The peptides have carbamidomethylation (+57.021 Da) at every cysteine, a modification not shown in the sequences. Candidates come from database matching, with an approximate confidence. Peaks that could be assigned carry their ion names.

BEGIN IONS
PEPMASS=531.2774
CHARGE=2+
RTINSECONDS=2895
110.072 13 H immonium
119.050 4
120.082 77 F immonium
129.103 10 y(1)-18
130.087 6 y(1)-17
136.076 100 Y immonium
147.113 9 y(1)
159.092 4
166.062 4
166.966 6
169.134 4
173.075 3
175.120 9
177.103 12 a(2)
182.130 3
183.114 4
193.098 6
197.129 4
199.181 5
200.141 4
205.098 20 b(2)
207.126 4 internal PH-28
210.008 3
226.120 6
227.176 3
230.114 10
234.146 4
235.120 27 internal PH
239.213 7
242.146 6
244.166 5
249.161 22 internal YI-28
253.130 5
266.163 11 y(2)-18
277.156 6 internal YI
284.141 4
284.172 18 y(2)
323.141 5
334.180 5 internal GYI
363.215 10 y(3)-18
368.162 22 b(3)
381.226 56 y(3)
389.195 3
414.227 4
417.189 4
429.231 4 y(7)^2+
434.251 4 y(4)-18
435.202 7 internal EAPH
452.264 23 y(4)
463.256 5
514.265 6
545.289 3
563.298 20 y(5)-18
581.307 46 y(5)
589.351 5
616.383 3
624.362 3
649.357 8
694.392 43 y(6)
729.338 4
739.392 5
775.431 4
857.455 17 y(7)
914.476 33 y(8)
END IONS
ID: FGYIEAPHK [very strong]
Molecular formula: C51H72N12O13
Calculated mass: 1060.5342 Da
Precursor error: +5.7 ppm
Explained intensity: 78%
Stretches of unproven order: none

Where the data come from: Sample origin: Homo sapiens. The fragments were produced by HCD.